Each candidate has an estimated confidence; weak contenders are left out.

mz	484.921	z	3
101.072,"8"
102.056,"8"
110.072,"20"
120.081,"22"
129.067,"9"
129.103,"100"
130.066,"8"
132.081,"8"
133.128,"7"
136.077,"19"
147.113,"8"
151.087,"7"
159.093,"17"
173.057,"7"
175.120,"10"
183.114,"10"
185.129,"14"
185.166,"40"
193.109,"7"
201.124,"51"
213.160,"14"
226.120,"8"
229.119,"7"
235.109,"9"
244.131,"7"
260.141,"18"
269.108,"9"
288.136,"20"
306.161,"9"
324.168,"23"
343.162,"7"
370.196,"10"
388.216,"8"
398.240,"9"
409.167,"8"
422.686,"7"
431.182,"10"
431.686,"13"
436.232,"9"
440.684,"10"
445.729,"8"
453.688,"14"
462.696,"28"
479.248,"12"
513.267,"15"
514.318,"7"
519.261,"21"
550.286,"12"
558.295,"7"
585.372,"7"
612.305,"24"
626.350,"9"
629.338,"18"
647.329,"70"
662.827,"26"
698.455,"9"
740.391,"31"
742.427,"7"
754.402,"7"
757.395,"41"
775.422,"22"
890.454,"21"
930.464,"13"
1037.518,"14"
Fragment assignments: 647.329 = y5; 662.827 = y10++; 612.305 = y9++; 324.168 = y5++; 775.422 = y6; 120.081 = imm F; 519.261 = y8++; 890.454 = y7; 159.093 = imm W; 1037.518 = y8; 479.248 = p-NH3+++; 175.120 = y1; 436.232 = y3; 445.729 = y7++; 388.216 = y6++
Peptide call: KTWFDKPNFNR
Posterior probability: 0.99
Chemical formula: C68H97N19O17
Matched intensity: 29%
From protein: RNA-binding protein 26 (RBM26, Q5T8P6)
Position in protein: 505-515
Species: Homo sapiens
Measured neutral mass: 1451.741 Da
Stretches of unproven order: P7-N8, F9-N10

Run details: Source organism: Homo sapiens. The sample: extract: whole proteome; method: triplex SILAC (light/medium/heavy), basic reversed-phase fractionation, Q Exactive; silac mix: light DMSO, medium lenalidomide 1 uM, heavy lenalidomide 10 uM; fraction: 14. Peptides were produced with trypsin as the protease. Fragmentation = HCD.